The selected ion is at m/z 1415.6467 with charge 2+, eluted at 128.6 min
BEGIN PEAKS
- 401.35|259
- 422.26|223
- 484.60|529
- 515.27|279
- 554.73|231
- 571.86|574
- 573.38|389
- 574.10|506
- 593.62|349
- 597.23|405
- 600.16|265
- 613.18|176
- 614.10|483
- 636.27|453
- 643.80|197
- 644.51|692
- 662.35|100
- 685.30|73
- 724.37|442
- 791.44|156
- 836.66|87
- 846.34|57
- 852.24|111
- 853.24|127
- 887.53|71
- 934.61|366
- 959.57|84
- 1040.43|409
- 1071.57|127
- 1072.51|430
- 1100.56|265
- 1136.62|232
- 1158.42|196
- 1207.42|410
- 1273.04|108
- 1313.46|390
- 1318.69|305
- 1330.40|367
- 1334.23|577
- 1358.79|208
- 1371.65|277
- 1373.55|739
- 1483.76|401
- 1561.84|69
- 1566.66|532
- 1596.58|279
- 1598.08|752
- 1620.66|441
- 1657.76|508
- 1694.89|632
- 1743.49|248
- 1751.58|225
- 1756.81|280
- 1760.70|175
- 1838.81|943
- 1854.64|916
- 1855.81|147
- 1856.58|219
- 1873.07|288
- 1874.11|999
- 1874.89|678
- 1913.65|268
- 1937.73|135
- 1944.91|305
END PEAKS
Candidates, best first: {"AENISVAQYC(cam)QM(ox)ANYLAENAPLQES": "firm"}
Chemical formula: C119H184N32O44S2
Monoisotopic mass: 2829.2586 Da
Mass error: +7.2 ppm
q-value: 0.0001
Annotated peaks: 1854.64 = y(16), 644.51 = y(6), 1694.89 = y(15), 1566.66 = y(14), 614.10 = b(6), 597.23 = b(6)-NH3, 573.38 = y(5), 1873.07 = b(16), 515.27 = b(5), 1596.58 = b(14), 1136.62 = b(10), 1071.57 = y(10), 959.57 = b(9)-NH3, 685.30 = b(7), 887.53 = y(8)

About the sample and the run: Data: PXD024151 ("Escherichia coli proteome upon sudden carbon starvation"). The sample material stems from Escherichia coli. Sample conditions: material: cells. Enzyme: trypsin. Mass spectrometer: LTQ Orbitrap Elite. Fragmentation method: CID. Expect fragment mass errors of up to 0.5 m/z.